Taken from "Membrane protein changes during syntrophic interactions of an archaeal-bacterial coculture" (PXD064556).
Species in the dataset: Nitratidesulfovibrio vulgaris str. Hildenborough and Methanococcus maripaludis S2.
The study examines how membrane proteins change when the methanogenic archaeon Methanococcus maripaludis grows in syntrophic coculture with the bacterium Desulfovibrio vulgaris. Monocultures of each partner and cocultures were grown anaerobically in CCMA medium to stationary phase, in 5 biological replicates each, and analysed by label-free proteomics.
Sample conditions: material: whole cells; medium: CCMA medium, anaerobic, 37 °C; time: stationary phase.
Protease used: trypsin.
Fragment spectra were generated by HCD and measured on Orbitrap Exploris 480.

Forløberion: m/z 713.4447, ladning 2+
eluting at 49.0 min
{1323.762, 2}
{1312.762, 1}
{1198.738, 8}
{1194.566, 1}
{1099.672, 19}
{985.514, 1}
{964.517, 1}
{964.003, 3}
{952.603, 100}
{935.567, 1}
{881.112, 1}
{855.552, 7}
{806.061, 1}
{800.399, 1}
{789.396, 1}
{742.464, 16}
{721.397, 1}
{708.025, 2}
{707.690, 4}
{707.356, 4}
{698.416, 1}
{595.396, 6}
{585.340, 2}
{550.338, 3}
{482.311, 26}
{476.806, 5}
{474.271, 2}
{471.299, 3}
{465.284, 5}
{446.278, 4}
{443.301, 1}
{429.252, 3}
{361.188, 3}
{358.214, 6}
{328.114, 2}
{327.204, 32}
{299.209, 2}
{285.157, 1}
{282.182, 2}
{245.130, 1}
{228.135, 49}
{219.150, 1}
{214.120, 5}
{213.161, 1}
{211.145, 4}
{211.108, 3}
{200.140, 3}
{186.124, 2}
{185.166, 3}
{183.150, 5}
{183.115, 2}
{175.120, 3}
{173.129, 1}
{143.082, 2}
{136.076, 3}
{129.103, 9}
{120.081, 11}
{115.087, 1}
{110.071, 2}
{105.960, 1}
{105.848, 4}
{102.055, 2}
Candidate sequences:
1. INVFPIFIPPLR	fairly high, 90%
Explained intensity: 83%
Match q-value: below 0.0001
Protein: Nif-specific regulatory protein (nifA-1, Q72AP3)
Species: Nitratidesulfovibrio vulgaris
Precursor neutral mass: 1424.875 Da
Stretches of unproven order: I1-N2, P9-L11
Peaks accounted for: 120.081: imm F | 175.120: y1 | 183.150: PI-CO internal | 186.124: NV-CO internal | 200.140: a2 | 211.108: b2-NH3 | 211.145: PI internal | 214.120: NV internal | 228.135: b2 | 245.130: FP internal | 299.209: a3 | 327.204: b3 | 358.214: FPI internal | 361.188: NVF internal | 446.278: a4 | 465.284: y4-NH3 | 471.299: PIFI internal | 474.271: b4 | 476.806: y8^2 | 482.311: y4 | 550.338: y9^2 | 595.396: y5 | 742.464: y6 | 855.552: y7 | 935.567: y8-NH3 | 952.603: y8 | 1099.672: y9 | 1198.738: y10